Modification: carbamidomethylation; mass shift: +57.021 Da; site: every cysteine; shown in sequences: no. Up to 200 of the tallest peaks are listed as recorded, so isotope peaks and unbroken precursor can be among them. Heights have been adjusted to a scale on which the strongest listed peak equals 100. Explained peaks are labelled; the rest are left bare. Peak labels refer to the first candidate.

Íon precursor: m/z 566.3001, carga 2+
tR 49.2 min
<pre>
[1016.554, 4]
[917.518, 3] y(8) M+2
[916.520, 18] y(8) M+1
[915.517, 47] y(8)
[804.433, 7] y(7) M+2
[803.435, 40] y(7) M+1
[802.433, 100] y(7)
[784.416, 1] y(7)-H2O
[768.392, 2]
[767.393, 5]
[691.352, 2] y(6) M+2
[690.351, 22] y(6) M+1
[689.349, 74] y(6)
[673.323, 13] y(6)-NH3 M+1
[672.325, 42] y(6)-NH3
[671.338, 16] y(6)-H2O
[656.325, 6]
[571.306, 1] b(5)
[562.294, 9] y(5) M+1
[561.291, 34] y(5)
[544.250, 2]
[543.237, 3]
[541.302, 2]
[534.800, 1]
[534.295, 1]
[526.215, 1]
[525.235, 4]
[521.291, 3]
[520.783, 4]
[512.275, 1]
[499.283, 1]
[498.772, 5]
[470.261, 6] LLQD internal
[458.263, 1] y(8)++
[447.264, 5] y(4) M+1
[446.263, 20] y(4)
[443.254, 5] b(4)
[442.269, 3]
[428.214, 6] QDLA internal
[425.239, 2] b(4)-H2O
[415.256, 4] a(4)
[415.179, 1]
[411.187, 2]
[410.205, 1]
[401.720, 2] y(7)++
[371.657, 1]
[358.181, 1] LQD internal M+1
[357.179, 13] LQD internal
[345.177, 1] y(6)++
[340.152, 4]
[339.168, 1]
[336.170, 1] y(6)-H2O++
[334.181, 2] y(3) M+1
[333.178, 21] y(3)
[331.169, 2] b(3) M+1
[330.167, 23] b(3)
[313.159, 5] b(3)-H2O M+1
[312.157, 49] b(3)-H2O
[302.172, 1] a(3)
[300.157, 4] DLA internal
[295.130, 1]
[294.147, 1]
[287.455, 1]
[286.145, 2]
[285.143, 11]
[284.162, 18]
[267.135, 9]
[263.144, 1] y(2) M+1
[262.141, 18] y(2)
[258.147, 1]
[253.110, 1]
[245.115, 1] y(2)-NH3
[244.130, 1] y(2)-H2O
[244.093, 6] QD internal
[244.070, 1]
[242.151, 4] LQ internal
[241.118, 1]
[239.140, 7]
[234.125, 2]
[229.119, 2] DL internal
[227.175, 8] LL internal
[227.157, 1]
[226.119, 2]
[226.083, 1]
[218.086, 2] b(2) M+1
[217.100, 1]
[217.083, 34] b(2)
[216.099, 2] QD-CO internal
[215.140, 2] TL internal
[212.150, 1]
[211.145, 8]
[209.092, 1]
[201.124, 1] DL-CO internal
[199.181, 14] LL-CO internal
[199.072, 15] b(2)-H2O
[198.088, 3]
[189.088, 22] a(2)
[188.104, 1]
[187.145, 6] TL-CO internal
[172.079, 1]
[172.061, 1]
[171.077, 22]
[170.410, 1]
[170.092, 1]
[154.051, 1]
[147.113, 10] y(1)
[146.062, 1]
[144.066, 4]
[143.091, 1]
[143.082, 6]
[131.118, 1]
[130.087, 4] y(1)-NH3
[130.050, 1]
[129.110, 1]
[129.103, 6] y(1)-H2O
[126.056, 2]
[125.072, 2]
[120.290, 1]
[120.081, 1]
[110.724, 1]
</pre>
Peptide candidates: {"N(deam)TLLQDLADK": "very strong, 99%"}
Mods: deamidation on N1
Matched intensity: 81%
Bond coverage: 8 of 9
From protein: E3 ubiquitin-protein ligase RNF135 (RNF135, Q8IUD6)
Residues whose order the peaks leave open: N1-T2

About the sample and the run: Organism: Homo sapiens. Digest: trypsin. How were the ions fragmented? By HCD.